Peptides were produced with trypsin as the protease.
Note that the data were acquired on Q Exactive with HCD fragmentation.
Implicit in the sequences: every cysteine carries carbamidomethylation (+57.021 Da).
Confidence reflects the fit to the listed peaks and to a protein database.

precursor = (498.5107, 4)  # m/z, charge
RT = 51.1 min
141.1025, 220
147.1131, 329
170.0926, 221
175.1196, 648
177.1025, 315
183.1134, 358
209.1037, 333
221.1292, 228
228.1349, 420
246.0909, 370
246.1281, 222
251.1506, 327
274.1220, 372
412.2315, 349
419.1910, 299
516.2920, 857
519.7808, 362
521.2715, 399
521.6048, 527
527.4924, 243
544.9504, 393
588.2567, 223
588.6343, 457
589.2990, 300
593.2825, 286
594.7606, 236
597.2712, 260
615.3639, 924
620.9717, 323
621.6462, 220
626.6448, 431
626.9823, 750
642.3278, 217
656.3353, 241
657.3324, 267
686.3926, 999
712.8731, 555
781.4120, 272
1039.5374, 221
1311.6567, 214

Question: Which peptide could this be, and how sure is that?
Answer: INMAHLCIAGSHAVNGVAR (99%)

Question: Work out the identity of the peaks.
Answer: [(175.1196, "y1"), (209.1037, "int(AH)"), (228.1349, "b2"), (246.0909, "int(NM)"), (246.1281, "int(LC-CO)"), (251.1506, "int(HL)"), (274.1220, "int(LC)"), (412.2315, "y8 2+"), (516.2920, "y5"), (519.7808, "y11 2+"), (521.2715, "y15 3+"), (521.6048, "y15 3+ isotope"), (544.9504, "y16 3+"), (588.6343, "y17 3+"), (615.3639, "y6"), (626.6448, "y18 3+"), (626.9823, "y18 3+ isotope"), (656.3353, "y13 2+"), (686.3926, "y7"), (712.8731, "y14 2+"), (781.4120, "y15 2+"), (1311.6567, "y13")]

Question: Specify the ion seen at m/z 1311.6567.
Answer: The peak at m/z 1311.6567 is the ion y13, which here means the last 13 residues (CIAGSHAVNGVAR), charge 1+.

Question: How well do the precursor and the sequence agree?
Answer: Computed m/z 498.5070, giving +7.4 ppm error.